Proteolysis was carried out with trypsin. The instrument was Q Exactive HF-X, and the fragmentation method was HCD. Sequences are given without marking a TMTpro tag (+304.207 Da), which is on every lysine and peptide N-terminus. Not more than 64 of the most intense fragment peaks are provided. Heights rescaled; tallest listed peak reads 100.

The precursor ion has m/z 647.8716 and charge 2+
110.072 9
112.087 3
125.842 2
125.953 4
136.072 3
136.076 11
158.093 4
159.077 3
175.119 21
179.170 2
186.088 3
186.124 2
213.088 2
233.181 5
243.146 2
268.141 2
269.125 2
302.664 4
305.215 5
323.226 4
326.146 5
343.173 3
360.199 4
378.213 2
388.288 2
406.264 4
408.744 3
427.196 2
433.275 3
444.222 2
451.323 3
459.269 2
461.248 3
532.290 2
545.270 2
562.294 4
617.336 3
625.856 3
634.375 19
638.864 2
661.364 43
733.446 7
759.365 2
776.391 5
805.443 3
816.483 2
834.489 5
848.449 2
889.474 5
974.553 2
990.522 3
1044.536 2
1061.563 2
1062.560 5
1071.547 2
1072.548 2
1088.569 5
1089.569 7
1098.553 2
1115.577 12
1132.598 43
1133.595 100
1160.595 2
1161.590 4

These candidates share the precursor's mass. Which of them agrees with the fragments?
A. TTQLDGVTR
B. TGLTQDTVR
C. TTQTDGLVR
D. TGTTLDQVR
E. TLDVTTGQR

Answer E: TLDVTTGQR.

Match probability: 99%
Peak assignments: y_1 at 175.12, y_3 at 360.20, y_4 at 461.25, y_5 at 562.29, y_6 at 661.36, y_7 at 776.39, y_8 at 889.47, b_1 at 406.26, b_3 at 634.38, b_4 at 733.45, b_5 at 834.49, y_1-NH3 at 158.09, y_3-NH3 at 343.17, y_4-NH3 at 444.22, y_5-NH3 at 545.27, y_7-NH3 at 759.37, b_5-H2O at 816.48, b_7-H2O at 974.55, prec-H2O++ at 638.86, imm(R-NH3) at 112.09, whole tag at 305.22